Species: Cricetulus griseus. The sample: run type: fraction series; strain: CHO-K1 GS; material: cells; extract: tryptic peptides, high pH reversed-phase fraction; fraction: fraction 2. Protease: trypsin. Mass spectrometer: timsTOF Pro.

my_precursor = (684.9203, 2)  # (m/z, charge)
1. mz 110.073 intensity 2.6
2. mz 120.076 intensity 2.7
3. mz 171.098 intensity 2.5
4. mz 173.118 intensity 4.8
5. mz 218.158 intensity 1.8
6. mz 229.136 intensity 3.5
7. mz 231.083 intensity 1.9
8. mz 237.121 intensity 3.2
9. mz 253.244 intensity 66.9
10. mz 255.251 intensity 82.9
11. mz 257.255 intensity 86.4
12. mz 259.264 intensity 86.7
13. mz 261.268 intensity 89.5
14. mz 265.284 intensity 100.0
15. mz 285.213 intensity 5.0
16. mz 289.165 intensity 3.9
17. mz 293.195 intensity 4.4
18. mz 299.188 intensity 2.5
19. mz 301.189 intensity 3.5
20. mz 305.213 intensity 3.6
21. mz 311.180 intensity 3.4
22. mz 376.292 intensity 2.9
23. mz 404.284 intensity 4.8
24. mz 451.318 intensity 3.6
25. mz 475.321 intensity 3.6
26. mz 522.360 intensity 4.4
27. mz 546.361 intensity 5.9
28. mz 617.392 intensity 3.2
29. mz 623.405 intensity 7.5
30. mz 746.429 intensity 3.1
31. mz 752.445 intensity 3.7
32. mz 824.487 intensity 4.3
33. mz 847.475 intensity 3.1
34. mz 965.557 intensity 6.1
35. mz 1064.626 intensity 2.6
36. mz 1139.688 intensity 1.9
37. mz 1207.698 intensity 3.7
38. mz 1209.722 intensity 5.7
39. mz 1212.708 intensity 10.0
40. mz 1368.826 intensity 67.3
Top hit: (tmtpro)-VAAAETAK(tmtpro), fairly high
Mods: a TMTpro tag on the N-terminus and a TMTpro tag on K8; Formula: C48[13C]14H107N11[15N]4O18; Theoretical neutral mass: 1367.8270 Da; Share of listed intensity explained: 17%; Cleavages seen: 7 of 7; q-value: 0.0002; Measured neutral mass: 1367.826 Da; Order not fixed by the main ion series: none
Annotation:
1. mz 110.073 intensity 2.6 none
2. mz 120.076 intensity 2.7 none
3. mz 171.098 intensity 2.5 none
4. mz 173.118 intensity 4.8 none
5. mz 218.158 intensity 1.8 none
6. mz 229.136 intensity 3.5 none
7. mz 231.083 intensity 1.9 none
8. mz 237.121 intensity 3.2 none
9. mz 253.244 intensity 66.9 none
10. mz 255.251 intensity 82.9 none
11. mz 257.255 intensity 86.4 none
12. mz 259.264 intensity 86.7 none
13. mz 261.268 intensity 89.5 none
14. mz 265.284 intensity 100.0 none
15. mz 285.213 intensity 5.0 none
16. mz 289.165 intensity 3.9 none
17. mz 293.195 intensity 4.4 none
18. mz 299.188 intensity 2.5 none
19. mz 301.189 intensity 3.5 none
20. mz 305.213 intensity 3.6 cleaved tag
21. mz 311.180 intensity 3.4 none
22. mz 376.292 intensity 2.9 a1+
23. mz 404.284 intensity 4.8 b1+
24. mz 451.318 intensity 3.6 y1+
25. mz 475.321 intensity 3.6 b2+
26. mz 522.360 intensity 4.4 y2+
27. mz 546.361 intensity 5.9 b3+
28. mz 617.392 intensity 3.2 b4+
29. mz 623.405 intensity 7.5 y3+
30. mz 746.429 intensity 3.1 b5+
31. mz 752.445 intensity 3.7 y4+
32. mz 824.487 intensity 4.3 none
33. mz 847.475 intensity 3.1 b6+
34. mz 965.557 intensity 6.1 y7+
35. mz 1064.626 intensity 2.6 none
36. mz 1139.688 intensity 1.9 none
37. mz 1207.698 intensity 3.7 none
38. mz 1209.722 intensity 5.7 none
39. mz 1212.708 intensity 10.0 none
40. mz 1368.826 intensity 67.3 p+